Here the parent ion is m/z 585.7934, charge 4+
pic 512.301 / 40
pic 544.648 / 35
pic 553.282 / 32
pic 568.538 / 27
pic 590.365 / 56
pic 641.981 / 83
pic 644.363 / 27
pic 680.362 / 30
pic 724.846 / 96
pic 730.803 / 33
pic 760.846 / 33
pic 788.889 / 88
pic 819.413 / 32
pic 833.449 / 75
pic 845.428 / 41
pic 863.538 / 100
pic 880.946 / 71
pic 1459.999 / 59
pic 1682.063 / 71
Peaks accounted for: y5+ 590.365 | y7+ 833.449 | y10++ 553.282 | y14++ 724.846 | y15++ 788.889 | y16++ 845.428 | y17++ 880.946 | y18+++ 641.981
Proposed peptide: SSELYALKGGNDGSQDQSSLKR
Reliability: 0.90
Other candidates: none
PTMs: none
Formula: C96H158N30O38
Calculated monoisotopic mass: 2339.1353 Da
Intensity explained: 53%
Neutral mass: 2339.144 Da

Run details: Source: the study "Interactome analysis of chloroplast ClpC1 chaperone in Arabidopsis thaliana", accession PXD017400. Sampled organism(s): Arabidopsis thaliana. The sample: material: rosette leaf, StrepTactin affinity eluate. Protease used: trypsin. Source instrument: Q Exactive.